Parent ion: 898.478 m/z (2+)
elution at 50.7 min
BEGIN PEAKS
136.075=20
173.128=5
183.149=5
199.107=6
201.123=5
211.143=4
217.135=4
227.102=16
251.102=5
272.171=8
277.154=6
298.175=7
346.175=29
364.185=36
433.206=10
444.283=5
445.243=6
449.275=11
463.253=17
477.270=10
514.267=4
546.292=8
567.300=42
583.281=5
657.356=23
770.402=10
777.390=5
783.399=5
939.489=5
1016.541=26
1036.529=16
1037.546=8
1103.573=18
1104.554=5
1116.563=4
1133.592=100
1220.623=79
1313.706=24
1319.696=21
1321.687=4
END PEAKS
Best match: ISYLVSPPGVSIASYSR (99%)
Modified residues: none; Chemical formula: C82H130N20O25; Monoisotopic mass: 1794.9516 Da; Bonds covered: 8 of 16; Source protein: Ly6/PLAUR domain-containing protein 4 (LYPD4, Q6UWN0); Taxon: Homo sapiens; Order not fixed by the main ion series: I1-S2, G9-V10, S11-I12, A13-R17
Assigned peaks:
y5 583.281
y7 783.399
y9 939.489
y11 1133.592
y11^2+ 567.300
y12 1220.623
y13 1319.696
b2 201.123
b3 364.185
b4 477.270
y11-NH3 1116.563
b3-H2O 346.175
a2 173.128
a4 449.275
internal SY 251.102
internal YL 277.154
internal SYLV 463.253
imm Y 136.075

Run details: Taxon: Homo sapiens. The peptide ions were fragmented by HCD.